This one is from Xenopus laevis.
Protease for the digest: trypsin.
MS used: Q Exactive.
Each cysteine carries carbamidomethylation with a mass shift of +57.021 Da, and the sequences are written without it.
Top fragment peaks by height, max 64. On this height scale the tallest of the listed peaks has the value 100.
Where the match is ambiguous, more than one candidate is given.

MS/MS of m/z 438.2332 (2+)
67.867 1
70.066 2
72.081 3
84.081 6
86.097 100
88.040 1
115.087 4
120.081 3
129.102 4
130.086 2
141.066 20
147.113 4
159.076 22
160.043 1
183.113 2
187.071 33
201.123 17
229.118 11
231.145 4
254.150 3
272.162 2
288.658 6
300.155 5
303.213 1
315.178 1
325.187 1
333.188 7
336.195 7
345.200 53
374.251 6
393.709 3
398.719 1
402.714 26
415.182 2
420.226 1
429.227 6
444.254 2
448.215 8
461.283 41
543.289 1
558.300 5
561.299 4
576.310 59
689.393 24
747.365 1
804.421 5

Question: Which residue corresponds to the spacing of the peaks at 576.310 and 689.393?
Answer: Between the peaks lies a gap of 113.083, matching leucine or isoleucine (L/I), for which the residue mass is 113.084.

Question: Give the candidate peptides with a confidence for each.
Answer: ADLDSARK [99%]

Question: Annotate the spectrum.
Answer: 84.08: immonium K-17 | 86.10: immonium L/I | 88.04: immonium D | 129.10: y1-18 | 130.09: y1-17 | 147.11: y1 | 159.08: a2 | 187.07: b2 | 201.12: internal-DL-28 | 229.12: internal-DL | 231.15: y4^2 | 272.16: a3 | 288.66: y5^2 | 300.16: b3 | 303.21: y2 | 315.18: internal-SAR | 336.20: y6-18^2 | 345.20: y6^2 | 374.25: y3 | 393.71: y7-18^2 | 402.71: y7^2 | 415.18: b4 | 429.23: precursor-18^2 | 444.25: y4-17 | 461.28: y4 | 558.30: y5-18 | 576.31: y5 | 689.39: y6 | 804.42: y7

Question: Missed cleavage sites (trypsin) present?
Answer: 1, after R7.

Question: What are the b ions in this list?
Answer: b2, b3 and b4.